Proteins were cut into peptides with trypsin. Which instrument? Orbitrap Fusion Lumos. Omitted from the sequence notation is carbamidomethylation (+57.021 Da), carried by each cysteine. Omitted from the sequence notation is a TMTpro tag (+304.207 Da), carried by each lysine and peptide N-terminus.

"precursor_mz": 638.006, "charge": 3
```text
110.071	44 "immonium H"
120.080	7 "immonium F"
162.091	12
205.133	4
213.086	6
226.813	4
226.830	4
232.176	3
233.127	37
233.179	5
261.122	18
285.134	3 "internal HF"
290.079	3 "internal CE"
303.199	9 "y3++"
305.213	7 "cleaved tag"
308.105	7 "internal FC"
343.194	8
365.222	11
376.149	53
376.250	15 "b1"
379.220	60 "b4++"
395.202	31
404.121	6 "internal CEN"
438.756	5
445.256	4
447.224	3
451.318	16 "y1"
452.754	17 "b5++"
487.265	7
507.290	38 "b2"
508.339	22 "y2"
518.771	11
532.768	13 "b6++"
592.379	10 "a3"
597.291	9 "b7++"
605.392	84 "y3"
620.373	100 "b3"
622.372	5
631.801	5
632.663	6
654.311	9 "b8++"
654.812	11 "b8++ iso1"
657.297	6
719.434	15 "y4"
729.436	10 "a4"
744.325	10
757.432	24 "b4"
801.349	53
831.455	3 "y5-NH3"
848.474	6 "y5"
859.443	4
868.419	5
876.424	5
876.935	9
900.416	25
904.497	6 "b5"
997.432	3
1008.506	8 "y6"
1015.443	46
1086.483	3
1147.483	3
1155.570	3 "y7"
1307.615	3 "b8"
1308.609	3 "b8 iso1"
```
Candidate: AMLHFCENPGK, 0.99
Formula: C72[13C]14H136N18[15N]4O22S2 | Share of listed intensity explained: 58% | Bonds covered: 10 of 10 | Observed mass: 1910.996 Da